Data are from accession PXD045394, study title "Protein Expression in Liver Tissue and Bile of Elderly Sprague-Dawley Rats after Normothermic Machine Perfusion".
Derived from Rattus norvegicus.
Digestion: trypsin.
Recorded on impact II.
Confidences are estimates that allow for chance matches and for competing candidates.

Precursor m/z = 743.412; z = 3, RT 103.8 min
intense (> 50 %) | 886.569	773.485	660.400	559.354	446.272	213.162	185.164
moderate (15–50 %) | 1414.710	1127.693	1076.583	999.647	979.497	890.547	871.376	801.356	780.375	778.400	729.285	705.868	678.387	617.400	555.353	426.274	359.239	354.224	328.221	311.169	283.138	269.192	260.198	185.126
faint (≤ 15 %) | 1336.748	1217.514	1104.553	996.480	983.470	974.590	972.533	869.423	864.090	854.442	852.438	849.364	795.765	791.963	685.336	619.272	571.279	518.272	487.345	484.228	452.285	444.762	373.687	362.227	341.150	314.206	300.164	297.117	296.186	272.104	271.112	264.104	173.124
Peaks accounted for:
* 886.569 = y8
* 660.400 = y6
* 773.485 = y7
* 446.272 = y4
* 185.164 = a2
* 559.354 = y5
* 213.162 = b2
* 999.647 = y9
* 328.221 = int(LLT)
* 185.126 = int(AL)
* 555.353 = y10-H2O 2+
* 359.239 = y3
* 314.206 = b3
Rank 1: LVTMSTYYAAQLLLTLSALR (near certain, 99%)
Mods: none | Chemical formula: C102H170N24O29S | Theoretical neutral mass: 2227.2286 Da | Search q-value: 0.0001 | Source protein: Lysoplasmalogenase TMEM86B (Tmem86b, B0BNF0) | Precursor neutral mass: 2227.214 Da